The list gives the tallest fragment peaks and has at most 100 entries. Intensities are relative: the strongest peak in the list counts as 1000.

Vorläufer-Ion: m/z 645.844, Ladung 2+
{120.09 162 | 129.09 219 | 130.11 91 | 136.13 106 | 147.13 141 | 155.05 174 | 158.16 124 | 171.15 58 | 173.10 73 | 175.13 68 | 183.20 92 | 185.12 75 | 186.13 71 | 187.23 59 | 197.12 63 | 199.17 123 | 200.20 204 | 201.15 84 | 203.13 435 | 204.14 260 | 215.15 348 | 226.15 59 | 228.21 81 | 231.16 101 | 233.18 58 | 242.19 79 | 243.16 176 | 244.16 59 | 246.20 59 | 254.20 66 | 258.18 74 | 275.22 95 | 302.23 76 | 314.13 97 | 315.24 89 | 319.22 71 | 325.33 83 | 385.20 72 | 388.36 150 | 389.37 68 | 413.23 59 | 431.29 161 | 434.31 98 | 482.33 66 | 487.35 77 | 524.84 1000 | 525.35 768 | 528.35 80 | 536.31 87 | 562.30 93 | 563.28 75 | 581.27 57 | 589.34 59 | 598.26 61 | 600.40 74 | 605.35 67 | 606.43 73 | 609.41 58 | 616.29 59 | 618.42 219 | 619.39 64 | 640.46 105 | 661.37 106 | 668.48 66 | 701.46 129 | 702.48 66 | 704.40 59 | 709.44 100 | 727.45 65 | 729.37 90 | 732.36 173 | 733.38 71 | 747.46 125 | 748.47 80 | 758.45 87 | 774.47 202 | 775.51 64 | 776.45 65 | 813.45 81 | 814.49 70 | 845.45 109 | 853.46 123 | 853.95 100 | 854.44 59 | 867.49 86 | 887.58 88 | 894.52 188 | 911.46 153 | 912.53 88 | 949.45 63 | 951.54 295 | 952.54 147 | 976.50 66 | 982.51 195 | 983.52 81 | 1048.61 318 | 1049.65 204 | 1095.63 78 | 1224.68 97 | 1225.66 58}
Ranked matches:
* LEPGFEMVAIGK [98%]
Mods: none
Elemental formula: C59H95N13O17S
Calculated mass: 1289.6690 Da
Share of listed intensity explained: 35%
Observed mass: 1289.673 Da
Labelled peaks: 147.13: y(1) +K, 204.14: y(2) +G, 388.36: y(4) +AI, 487.35: y(5) +V, 618.42: y(6) +M, 747.46: y(7) +E, 894.52: y(8) +F, 951.54: y(9) +G, 1048.61: y(10) +P, 524.84: y(10)^2, 589.34: y(11)^2 +E, 243.16: b(2) +LE, 129.09: y(1)-H2O, 600.40: y(6)-H2O, 215.15: a(2), 776.45: a(7), 120.09: imm F, 619.39: y(6) M+1, 952.54: y(9) M+1, 1049.65: y(10) M+1

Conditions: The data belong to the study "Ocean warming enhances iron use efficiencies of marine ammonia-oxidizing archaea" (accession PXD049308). This sample is of Nitrosopumilus maritimus SCM1 origin. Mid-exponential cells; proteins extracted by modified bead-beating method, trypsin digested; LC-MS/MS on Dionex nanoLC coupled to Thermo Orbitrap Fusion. Protease for the digest: trypsin. The spectra were recorded on Orbitrap Fusion. The fragment scans are low resolution (about ±0.5 m/z).